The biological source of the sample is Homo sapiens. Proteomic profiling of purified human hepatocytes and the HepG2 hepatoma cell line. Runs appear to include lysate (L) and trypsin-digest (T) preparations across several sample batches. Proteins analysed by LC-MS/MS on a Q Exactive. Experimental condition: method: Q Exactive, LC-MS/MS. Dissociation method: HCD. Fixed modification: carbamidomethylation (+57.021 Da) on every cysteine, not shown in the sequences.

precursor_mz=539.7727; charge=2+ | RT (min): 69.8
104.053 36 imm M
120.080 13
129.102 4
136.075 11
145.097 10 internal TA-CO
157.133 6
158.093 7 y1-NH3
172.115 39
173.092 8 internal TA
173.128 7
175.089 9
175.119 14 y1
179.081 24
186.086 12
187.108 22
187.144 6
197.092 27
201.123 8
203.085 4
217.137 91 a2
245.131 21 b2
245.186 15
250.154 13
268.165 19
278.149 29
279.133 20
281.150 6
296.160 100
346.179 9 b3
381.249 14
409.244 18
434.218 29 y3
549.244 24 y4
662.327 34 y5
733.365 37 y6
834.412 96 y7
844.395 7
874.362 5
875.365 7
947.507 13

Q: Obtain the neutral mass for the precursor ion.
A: 1077.531 Da, obtained as 2 × (m/z − 1.00728).

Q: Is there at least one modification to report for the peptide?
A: Nope.

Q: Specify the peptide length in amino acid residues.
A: The peptide is 9 residues long.

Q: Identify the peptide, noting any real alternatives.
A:
1. MLTALDQMR [99%]

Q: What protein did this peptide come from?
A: Signal transducer and activator of transcription 3 (STAT3, P40763), residues 206 to 214.

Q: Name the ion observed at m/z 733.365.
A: mz=733.365; ion=y6; description=the last 6 residues (ALDQMR), charge 1+